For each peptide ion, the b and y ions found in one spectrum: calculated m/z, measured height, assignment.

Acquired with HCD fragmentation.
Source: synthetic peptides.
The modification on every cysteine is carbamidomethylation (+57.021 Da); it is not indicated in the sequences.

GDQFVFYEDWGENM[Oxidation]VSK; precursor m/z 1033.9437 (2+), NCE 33
-----
x:147.113, intensity:17, assignment:y1
x:173.056, intensity:26, assignment:b2
x:234.145, intensity:15, assignment:y2
x:301.114, intensity:100, assignment:b3
x:333.213, intensity:7, assignment:y3
x:448.183, intensity:60, assignment:b4
x:480.249, intensity:15, assignment:y4
x:547.251, intensity:12, assignment:b5
x:594.292, intensity:26, assignment:y5
x:723.334, intensity:7, assignment:y6
x:780.356, intensity:32, assignment:y7
x:966.435, intensity:22, assignment:y8
x:1081.462, intensity:15, assignment:y9
x:1210.505, intensity:31, assignment:y10
x:1373.568, intensity:27, assignment:y11
x:1520.636, intensity:29, assignment:y12
-----

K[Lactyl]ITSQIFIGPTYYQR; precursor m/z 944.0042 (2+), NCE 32
-----
x:175.119, intensity:45, assignment:y1
x:303.178, intensity:6, assignment:y2
x:314.207, intensity:49, assignment:b2
x:415.255, intensity:32, assignment:b3
x:466.241, intensity:15, assignment:y3
x:499.259, intensity:5, assignment:y8++
x:502.287, intensity:6, assignment:b4
x:502.295, intensity:6, assignment:b8++
x:629.304, intensity:9, assignment:y4
x:630.346, intensity:18, assignment:b5
x:730.352, intensity:5, assignment:y5
x:736.880, intensity:1, assignment:y12++
x:743.430, intensity:10, assignment:b6
x:827.405, intensity:18, assignment:y6
x:884.426, intensity:100, assignment:y7
x:890.498, intensity:5, assignment:b7
x:997.510, intensity:35, assignment:y8
x:1144.579, intensity:56, assignment:y9
x:1257.663, intensity:35, assignment:y10
x:1385.721, intensity:10, assignment:y11
x:1472.753, intensity:7, assignment:y12
x:1573.801, intensity:22, assignment:y13
x:1686.885, intensity:1, assignment:y14
-----

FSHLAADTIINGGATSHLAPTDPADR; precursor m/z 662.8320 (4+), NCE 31
-----
x:175.119, intensity:29, assignment:y1
x:229.622, intensity:2, assignment:y4++
x:235.108, intensity:2, assignment:b2
x:243.129, intensity:1, assignment:b4++
x:287.135, intensity:1, assignment:y5++
x:290.146, intensity:3, assignment:y2
x:314.166, intensity:1, assignment:b6++
x:361.183, intensity:3, assignment:y3
x:371.680, intensity:2, assignment:b7++
x:372.167, intensity:12, assignment:b3
x:386.185, intensity:13, assignment:y7++
x:421.704, intensity:3, assignment:y8++
x:422.203, intensity:9, assignment:b8++
x:451.225, intensity:1, assignment:y13+++
x:458.236, intensity:100, assignment:y4
x:478.745, intensity:1, assignment:b9++
x:485.251, intensity:11, assignment:b4
x:527.253, intensity:1, assignment:y16+++
x:535.287, intensity:2, assignment:b10++
x:546.775, intensity:5, assignment:y10++
x:556.288, intensity:12, assignment:b5
x:564.948, intensity:1, assignment:y17+++
x:573.263, intensity:5, assignment:y5
x:620.820, intensity:2, assignment:b12++
x:627.325, intensity:12, assignment:b6
x:636.325, intensity:3, assignment:y19+++
x:640.815, intensity:6, assignment:y12++
x:674.310, intensity:5, assignment:y6
x:676.334, intensity:7, assignment:y13++
x:704.844, intensity:7, assignment:y14++
x:733.355, intensity:28, assignment:y15++
x:742.352, intensity:18, assignment:b7
x:763.382, intensity:1, assignment:b23+++
x:771.363, intensity:50, assignment:y7
x:790.377, intensity:39, assignment:y16++
x:825.403, intensity:29, assignment:b25+++
x:834.417, intensity:5, assignment:y25+++
x:842.400, intensity:36, assignment:y8
x:843.400, intensity:56, assignment:b8
x:846.919, intensity:14, assignment:y17++
x:847.418, intensity:11, assignment:b17++
x:903.461, intensity:3, assignment:y18++
x:903.960, intensity:4, assignment:b18++
x:939.479, intensity:16, assignment:b19++
x:955.484, intensity:12, assignment:y9
x:956.484, intensity:25, assignment:b9
x:1038.529, intensity:1, assignment:b21++
x:1069.568, intensity:4, assignment:b10
x:1082.535, intensity:1, assignment:y22++
x:1092.543, intensity:7, assignment:y10
x:1096.043, intensity:1, assignment:b22++
x:1179.575, intensity:5, assignment:y11
x:1207.607, intensity:1, assignment:y24++
x:1237.601, intensity:1, assignment:b25++
x:1280.623, intensity:2, assignment:y12
x:1351.660, intensity:1, assignment:y13
x:1408.682, intensity:1, assignment:y14
x:1465.703, intensity:1, assignment:y15
-----

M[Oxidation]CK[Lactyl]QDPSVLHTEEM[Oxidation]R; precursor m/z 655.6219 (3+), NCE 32
-----
x:175.119, intensity:26, assignment:y1
x:322.154, intensity:18, assignment:y2
x:409.677, intensity:38, assignment:y6++
x:451.197, intensity:5, assignment:y3
x:466.219, intensity:10, assignment:y7++
x:515.753, intensity:5, assignment:y8++
x:517.718, intensity:7, assignment:b8++
x:559.269, intensity:9, assignment:y9++
x:580.240, intensity:10, assignment:y4
x:607.795, intensity:100, assignment:y10++
x:665.309, intensity:22, assignment:y11++
x:681.287, intensity:41, assignment:y5
x:729.338, intensity:29, assignment:y12++
x:757.834, intensity:29, assignment:b12++
x:818.346, intensity:49, assignment:y6
x:829.396, intensity:28, assignment:y13++
x:931.430, intensity:23, assignment:y7
x:1030.499, intensity:2, assignment:y8
x:1117.531, intensity:1, assignment:y9
x:1214.583, intensity:9, assignment:y10
x:1457.669, intensity:1, assignment:y12
x:1514.661, intensity:1, assignment:b12
-----

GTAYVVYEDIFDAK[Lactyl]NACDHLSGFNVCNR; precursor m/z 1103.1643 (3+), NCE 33
-----
x:159.076, intensity:10, assignment:b2
x:175.119, intensity:100, assignment:y1
x:230.114, intensity:34, assignment:b3
x:393.177, intensity:55, assignment:b4
x:492.245, intensity:70, assignment:b5
x:866.394, intensity:15, assignment:y7
x:1025.447, intensity:54, assignment:y17++
x:1213.037, intensity:40, assignment:y20++
x:1663.706, intensity:39, assignment:y14
-----

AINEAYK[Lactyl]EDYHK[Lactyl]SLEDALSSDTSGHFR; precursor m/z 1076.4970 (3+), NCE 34
-----
x:175.119, intensity:32, assignment:y1
x:185.128, intensity:34, assignment:b2
x:299.171, intensity:30, assignment:b3
x:322.187, intensity:14, assignment:y2
x:428.214, intensity:22, assignment:b4
x:459.246, intensity:4, assignment:y3
x:499.251, intensity:14, assignment:b5
x:516.268, intensity:7, assignment:y4
x:603.300, intensity:10, assignment:y5
x:704.347, intensity:57, assignment:y6
x:819.374, intensity:17, assignment:y7
x:862.430, intensity:6, assignment:b7
x:906.406, intensity:42, assignment:y8
x:911.434, intensity:9, assignment:y16++
x:979.964, intensity:10, assignment:y17++
x:993.438, intensity:100, assignment:y9
x:1061.484, intensity:16, assignment:b17++
x:1061.495, intensity:16, assignment:y18++
x:1106.522, intensity:42, assignment:y10
x:1177.560, intensity:49, assignment:y11
x:1183.530, intensity:6, assignment:y20++
x:1283.588, intensity:13, assignment:y21++
x:1292.587, intensity:27, assignment:y12
x:1356.612, intensity:12, assignment:b23++
x:1365.120, intensity:17, assignment:y22++
x:1400.638, intensity:11, assignment:y23++
x:1421.629, intensity:28, assignment:y13
x:1534.713, intensity:16, assignment:y14
x:1621.745, intensity:28, assignment:y15
x:1821.861, intensity:15, assignment:y16
x:1958.920, intensity:7, assignment:y17
-----